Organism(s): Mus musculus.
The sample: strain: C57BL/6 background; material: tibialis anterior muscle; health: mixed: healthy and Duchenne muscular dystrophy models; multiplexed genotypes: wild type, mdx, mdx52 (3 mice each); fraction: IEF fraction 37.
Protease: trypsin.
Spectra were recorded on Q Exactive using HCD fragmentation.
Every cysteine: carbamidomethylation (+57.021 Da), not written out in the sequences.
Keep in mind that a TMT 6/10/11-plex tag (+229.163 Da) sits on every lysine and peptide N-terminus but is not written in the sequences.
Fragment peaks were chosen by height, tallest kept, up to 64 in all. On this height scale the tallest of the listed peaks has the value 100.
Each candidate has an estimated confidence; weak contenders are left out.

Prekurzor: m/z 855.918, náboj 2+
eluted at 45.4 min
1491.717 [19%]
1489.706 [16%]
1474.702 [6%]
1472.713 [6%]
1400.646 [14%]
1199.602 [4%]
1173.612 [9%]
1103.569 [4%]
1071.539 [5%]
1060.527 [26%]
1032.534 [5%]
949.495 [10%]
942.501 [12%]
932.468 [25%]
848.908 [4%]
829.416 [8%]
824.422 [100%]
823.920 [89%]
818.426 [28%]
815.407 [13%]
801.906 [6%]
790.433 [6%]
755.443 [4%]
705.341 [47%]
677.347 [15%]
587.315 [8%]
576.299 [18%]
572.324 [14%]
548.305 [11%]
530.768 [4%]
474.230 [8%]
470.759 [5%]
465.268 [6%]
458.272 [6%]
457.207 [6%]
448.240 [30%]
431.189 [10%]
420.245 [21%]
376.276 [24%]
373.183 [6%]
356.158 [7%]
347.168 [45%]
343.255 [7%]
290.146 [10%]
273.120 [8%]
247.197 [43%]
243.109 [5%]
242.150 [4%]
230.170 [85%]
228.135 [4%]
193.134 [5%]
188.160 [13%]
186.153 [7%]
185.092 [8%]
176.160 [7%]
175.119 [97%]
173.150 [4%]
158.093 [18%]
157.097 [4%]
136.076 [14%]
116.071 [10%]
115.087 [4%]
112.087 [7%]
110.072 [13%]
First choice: W[+31.9898]QELNQLTM[+15.9949]DR
Est. probability: 90%
Mods: dioxidation on W1 and oxidation on M9; Molecular formula: C69[13C]4H116N19[15N]O25S; Calculated monoisotopic mass: 1709.8246 Da; Share of listed intensity explained: 65%; Cleavages seen: 9 of 10; From protein: Dystonin (Dst, Q91ZU6); Protein positions: 4537-4547; Neutral mass: 1709.821 Da; Stretches of unproven order: T8-M9
Identified fragments:
1491.717 [19%] = n/a
1489.706 [16%] = n/a
1474.702 [6%] = n/a
1472.713 [6%] = n/a
1400.646 [14%] = n/a
1199.602 [4%] = y10-CH4SO+
1173.612 [9%] = b7+
1103.569 [4%] = n/a
1071.539 [5%] = y9-CH4SO+
1060.527 [26%] = b6+
1032.534 [5%] = a6+
949.495 [10%] = n/a
942.501 [12%] = y8-CH4SO+
932.468 [25%] = b5+
848.908 [4%] = n/a
829.416 [8%] = y7-CH4SO+
824.422 [100%] = p-CH4SO++ iso1
823.920 [89%] = p-CH4SO++
818.426 [28%] = b4+
815.407 [13%] = n/a
801.906 [6%] = n/a
790.433 [6%] = a4+
755.443 [4%] = n/a
705.341 [47%] = b3+
677.347 [15%] = a3+
587.315 [8%] = y5-CH4SO+
576.299 [18%] = b2+
572.324 [14%] = n/a
548.305 [11%] = a2+
530.768 [4%] = n/a
474.230 [8%] = y4-CH4SO+
470.759 [5%] = n/a
465.268 [6%] = n/a
458.272 [6%] = n/a
457.207 [6%] = n/a
448.240 [30%] = b1+
431.189 [10%] = n/a
420.245 [21%] = a1+
376.276 [24%] = n/a
373.183 [6%] = y3-CH4SO+
356.158 [7%] = n/a
347.168 [45%] = n/a
343.255 [7%] = n/a
290.146 [10%] = y2+
273.120 [8%] = y2-NH3+
247.197 [43%] = n/a
243.109 [5%] = n/a
242.150 [4%] = n/a
230.170 [85%] = tag ion
228.135 [4%] = n/a
193.134 [5%] = n/a
188.160 [13%] = n/a
186.153 [7%] = n/a
185.092 [8%] = n/a
176.160 [7%] = n/a
175.119 [97%] = y1+
173.150 [4%] = n/a
158.093 [18%] = y1-NH3+
157.097 [4%] = n/a
136.076 [14%] = n/a
116.071 [10%] = n/a
115.087 [4%] = n/a
112.087 [7%] = imm. R-NH3
110.072 [13%] = n/a